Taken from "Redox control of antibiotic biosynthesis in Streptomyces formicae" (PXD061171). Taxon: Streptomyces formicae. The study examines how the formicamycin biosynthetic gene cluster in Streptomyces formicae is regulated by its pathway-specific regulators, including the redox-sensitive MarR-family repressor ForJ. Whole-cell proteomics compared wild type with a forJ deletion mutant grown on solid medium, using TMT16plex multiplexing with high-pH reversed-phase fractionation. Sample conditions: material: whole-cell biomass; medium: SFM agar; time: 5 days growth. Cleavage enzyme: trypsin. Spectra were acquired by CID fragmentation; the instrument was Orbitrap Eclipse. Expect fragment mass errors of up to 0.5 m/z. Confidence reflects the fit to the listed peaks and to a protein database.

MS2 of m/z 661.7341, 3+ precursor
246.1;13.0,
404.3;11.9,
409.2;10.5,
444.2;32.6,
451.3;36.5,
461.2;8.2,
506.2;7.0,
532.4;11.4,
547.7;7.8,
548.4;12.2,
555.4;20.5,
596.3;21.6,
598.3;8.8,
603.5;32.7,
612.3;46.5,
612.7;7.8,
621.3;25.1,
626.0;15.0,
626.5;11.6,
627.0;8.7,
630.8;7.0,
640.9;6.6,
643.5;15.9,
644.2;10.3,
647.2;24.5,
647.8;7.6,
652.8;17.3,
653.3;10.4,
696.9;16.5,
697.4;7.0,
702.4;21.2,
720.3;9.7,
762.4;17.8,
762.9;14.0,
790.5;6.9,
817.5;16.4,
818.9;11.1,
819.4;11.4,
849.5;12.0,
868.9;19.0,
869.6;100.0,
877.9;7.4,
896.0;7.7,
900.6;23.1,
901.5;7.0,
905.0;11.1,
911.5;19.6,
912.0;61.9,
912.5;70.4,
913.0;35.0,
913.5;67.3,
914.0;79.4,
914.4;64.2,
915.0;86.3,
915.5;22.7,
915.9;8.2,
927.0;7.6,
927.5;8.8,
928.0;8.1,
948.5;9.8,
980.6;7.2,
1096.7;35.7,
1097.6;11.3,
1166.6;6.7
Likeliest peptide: [+304.2071]-VQAQRPVPVLMLTAR
P(correct): 0.99
Theoretical neutral mass: 1982.1784 Da
Cleavages seen: 11 of 14
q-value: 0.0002
Observed mass: 1982.180 Da
Stretches of unproven order: Q4-R5, P6-V7, P8-V9
Peak identities:
  246.1 y2
  404.3 b1
  444.2 b5++
  461.2 y12+++
  532.4 b2
  603.5 b3
  640.9 b9++
  696.9 b10++
  762.4 b11++
  790.5 y14++
  819.4 b12++
  869.6 b13++
  896.0 b14-H2O++
  900.6 y8
  901.5 y8 iso1
  905.0 b14++
  1096.7 y10
  1097.6 y10 iso1